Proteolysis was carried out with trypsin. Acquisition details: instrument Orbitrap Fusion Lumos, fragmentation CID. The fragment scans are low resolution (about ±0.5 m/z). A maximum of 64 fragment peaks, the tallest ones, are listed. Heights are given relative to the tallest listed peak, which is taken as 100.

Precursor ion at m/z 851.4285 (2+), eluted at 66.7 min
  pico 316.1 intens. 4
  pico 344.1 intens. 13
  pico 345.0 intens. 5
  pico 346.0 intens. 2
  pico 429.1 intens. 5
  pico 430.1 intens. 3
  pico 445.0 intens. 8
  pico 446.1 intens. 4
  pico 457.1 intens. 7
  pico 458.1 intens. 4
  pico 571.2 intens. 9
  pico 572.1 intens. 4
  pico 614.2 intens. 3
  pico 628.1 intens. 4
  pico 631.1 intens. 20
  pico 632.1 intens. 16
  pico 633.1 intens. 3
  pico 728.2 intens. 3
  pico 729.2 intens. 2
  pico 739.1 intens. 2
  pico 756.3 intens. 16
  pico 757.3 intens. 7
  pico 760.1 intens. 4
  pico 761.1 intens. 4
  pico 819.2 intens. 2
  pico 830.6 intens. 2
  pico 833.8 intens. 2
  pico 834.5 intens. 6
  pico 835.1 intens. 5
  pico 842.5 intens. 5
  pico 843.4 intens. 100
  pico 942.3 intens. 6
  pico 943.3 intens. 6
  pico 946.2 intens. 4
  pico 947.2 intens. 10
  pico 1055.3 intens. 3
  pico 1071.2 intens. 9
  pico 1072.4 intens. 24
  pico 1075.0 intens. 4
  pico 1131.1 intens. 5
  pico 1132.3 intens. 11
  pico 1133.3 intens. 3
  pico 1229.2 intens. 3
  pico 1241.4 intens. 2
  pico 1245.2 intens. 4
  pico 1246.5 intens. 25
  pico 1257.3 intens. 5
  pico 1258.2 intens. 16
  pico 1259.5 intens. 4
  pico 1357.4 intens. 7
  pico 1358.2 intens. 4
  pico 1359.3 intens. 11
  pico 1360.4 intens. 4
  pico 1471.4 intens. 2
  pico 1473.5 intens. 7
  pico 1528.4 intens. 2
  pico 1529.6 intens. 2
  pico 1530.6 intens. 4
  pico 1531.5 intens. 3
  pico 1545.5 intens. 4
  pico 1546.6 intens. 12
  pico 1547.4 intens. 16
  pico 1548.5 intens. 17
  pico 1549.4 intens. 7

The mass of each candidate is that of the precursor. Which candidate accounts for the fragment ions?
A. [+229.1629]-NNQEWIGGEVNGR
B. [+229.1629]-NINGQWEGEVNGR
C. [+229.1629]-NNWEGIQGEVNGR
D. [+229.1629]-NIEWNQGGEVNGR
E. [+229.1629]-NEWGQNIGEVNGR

(B)
The counts of b and y ions that match are 10 for A, 17 for B, 11 for C, 11 for D and 10 for E.

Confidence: confident
Identified fragments: b1 at 344.1, y3 at 346.0, a2 at 429.1, y4 at 445.0, b2 at 457.1, b3 at 571.2, b3 isotope at 572.1, b4 at 628.1, y6 at 631.1, a5 at 728.2, b5-17 at 739.1, b5 at 756.3, b5 isotope at 757.3, y7 at 760.1, prec-17(2+) at 843.4, b6 at 942.3, y8 at 946.2, b7 at 1071.2